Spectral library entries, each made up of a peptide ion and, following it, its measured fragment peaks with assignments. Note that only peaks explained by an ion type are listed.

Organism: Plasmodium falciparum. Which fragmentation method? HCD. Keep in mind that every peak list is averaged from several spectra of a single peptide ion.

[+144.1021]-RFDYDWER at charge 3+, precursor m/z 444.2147
136.08 20 immonium Y
145.11 28 intact tag
151.11 17 b(1)++
158.09 11 y(1)-NH3+
159.09 17 immonium W
175.12 26 y(1)+
282.16 66 b(3)++
304.16 13 y(2)+
421.20 47 b(5)++
490.24 100 y(3)+
546.28 45 b(3)-NH3+
563.31 28 b(3)+
605.27 42 y(4)+
768.33 36 y(5)+
841.40 19 b(5)+
Probability correct: 99%

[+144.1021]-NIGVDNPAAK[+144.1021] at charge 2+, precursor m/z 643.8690
145.11 19 intact tag
231.16 4 a(1)+
259.15 21 b(1)+
291.21 44 y(1)+
344.24 5 a(2)+
362.25 44 y(2)+
372.24 9 b(2)+
429.26 19 b(3)+
433.29 11 y(3)+
500.33 12 a(4)+
512.33 5 y(4)-H2O+
528.33 26 b(4)+
529.34 7 b(4)+ isotope
530.34 100 y(4)+
634.87 8 precursor-H2O++
635.36 18 precursor-NH3++
757.39 26 b(6)+
759.41 27 y(6)+
858.48 7 y(7)+
915.50 27 y(8)+
925.48 4 b(8)+
1028.59 9 y(9)+
Probability correct: 99%

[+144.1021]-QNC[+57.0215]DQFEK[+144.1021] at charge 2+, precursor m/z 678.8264
145.11 44 intact tag
245.17 10 a(1)+
273.17 30 b(1)+
275.08 3 internal-NC[+57.0215]
291.22 100 y(1)+
359.22 2 a(2)+
387.21 9 b(2)+
402.25 22 y(2)-H2O+
404.12 3 internal-C[+57.0215]DQ
420.26 33 y(2)+
518.17 4 internal-NC[+57.0215]DQ
519.25 7 a(3)+
547.24 8 b(3)+
567.33 34 y(3)+
645.24 11 b(4)-NH3+
662.27 56 b(4)+
669.82 18 precursor-H2O++
670.32 60 precursor-NH3++
695.39 36 y(4)+
762.33 4 a(5)+
773.30 3 b(5)-NH3+
790.33 20 b(5)+
793.39 2 y(5)-NH3+
810.41 15 y(5)+
909.40 4 a(6)+
937.40 9 b(6)+
970.44 14 y(6)+
1049.42 3 b(7)-NH3+
1066.44 10 b(7)+
1067.45 11 b(7)+ isotope
1084.48 28 y(7)+
Probability correct: 99%